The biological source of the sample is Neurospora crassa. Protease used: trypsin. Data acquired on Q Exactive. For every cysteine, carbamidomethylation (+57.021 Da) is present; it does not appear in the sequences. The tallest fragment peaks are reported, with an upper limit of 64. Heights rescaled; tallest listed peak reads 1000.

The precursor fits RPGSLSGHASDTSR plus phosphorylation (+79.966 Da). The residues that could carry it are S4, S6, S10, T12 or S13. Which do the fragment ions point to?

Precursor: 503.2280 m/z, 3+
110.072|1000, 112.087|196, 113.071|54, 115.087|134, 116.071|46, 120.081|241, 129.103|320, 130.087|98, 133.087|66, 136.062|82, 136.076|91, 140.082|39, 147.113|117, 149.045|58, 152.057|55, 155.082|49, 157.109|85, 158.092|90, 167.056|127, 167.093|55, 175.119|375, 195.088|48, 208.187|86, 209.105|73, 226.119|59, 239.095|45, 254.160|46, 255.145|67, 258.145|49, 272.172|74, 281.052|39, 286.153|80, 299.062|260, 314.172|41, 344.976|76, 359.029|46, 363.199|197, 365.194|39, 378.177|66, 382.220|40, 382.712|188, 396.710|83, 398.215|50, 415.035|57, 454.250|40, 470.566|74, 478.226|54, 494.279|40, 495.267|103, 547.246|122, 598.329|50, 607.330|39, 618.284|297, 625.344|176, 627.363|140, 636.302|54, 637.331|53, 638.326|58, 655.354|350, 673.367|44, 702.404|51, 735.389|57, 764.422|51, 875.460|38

Site = S10; peptide = RPGSLSGHAS(ph)DTSR. S10, not T12, is consistent with y3+ at 363.199 and y4+ at 478.226. y3+ at 363.199 and y4+ at 478.226 can be explained by S10 but not by S13. The evidence from b8++ at 396.710, b6+ at 598.329 and b7+ at 655.354 fits S10 and not S6.

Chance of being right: 99%
Peak labels: 110.072 is Imm-H | 175.119 is y1+ | 655.354 is b7+ | 618.284 is y6-H3PO4+ | 363.199 is y3+ | 112.087 is Imm-R-NH3 | 547.246 is y5-H3PO4+ | 158.092 is y1-NH3+ | 157.109 is y1-H2O+ | 396.710 is b8++ | 470.566 is prec-H3PO4+++ | 209.105 is int. HA | 378.177 is y7-H3PO4++ | 638.326 is b7-NH3+ | 167.093 is int. GH-CO | 478.226 is y4+ | 598.329 is b6+ | 398.215 is b4+ | 155.082 is int. PG | 258.145 is int. GSL | 195.088 is int. GH | 254.160 is b2+